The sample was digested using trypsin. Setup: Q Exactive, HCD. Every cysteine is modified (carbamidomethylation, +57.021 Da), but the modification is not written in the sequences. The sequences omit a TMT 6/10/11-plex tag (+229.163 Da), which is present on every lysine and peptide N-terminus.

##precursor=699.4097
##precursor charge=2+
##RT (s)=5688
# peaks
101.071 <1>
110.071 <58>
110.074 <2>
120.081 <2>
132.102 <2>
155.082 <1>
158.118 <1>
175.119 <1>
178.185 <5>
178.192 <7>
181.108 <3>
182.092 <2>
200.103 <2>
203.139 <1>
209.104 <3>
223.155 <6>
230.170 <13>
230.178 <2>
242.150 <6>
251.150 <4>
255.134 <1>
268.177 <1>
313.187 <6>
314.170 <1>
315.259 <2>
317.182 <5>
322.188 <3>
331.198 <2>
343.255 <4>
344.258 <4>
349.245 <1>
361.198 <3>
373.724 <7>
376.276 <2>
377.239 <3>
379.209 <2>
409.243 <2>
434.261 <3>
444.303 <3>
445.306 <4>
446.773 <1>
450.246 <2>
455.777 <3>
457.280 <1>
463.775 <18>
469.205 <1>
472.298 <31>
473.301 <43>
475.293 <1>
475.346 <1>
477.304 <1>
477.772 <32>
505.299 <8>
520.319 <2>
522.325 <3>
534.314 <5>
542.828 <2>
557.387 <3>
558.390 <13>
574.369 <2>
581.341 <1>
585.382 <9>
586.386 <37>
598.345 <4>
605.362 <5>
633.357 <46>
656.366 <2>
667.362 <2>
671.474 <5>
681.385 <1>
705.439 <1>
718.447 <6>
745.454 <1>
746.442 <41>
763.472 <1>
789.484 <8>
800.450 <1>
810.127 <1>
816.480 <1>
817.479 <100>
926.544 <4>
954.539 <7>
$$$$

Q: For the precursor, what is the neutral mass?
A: 1396.805 Da, where the mass equals 2 times (m/z − 1.00728).

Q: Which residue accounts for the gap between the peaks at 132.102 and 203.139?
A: The difference is 71.037, which corresponds to alanine (A), residue mass 71.037.

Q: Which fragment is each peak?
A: 132.102 = y1 +L; 203.139 = y2 +A; 331.198 = y3 +Q; 581.341 = y5 +HI; 377.239 = b1 +F; 434.261 = b2 +G; 505.299 = b3 +A; 633.357 = b4 +Q; 746.442 = b5 +L; 817.479 = b6 +A; 954.539 = b7 +H; 477.772 = b7 2+; 534.314 = b8 2+ +I; 598.345 = b9 2+ +Q; 313.187 = y3-H2O; 314.170 = y3-NH3; 800.450 = b6-NH3; 349.245 = a1; 477.304 = a3; 605.362 = a4; 718.447 = a5; 789.484 = a6; 926.544 = a7; 181.108 = int(AH-CO); 200.103 = int(AQ); 209.104 = int(AH); 223.155 = int(HI-CO); 242.150 = int(QL); 251.150 = int(HI); 322.188 = int(LAH); 379.209 = int(HIQ); 450.246 = int(QLAH); 101.071 = imm. Q; 110.071 = imm. H; 120.081 = imm. F; 230.170 = cleaved tag

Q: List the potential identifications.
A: FGAQLAHIQAL, 0.99

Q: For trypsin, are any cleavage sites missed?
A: There are none.

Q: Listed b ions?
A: b1, b2, b3, b4, b5, b6, b7, b8 and b9.

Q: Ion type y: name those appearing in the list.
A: y1, y2, y3 and y5.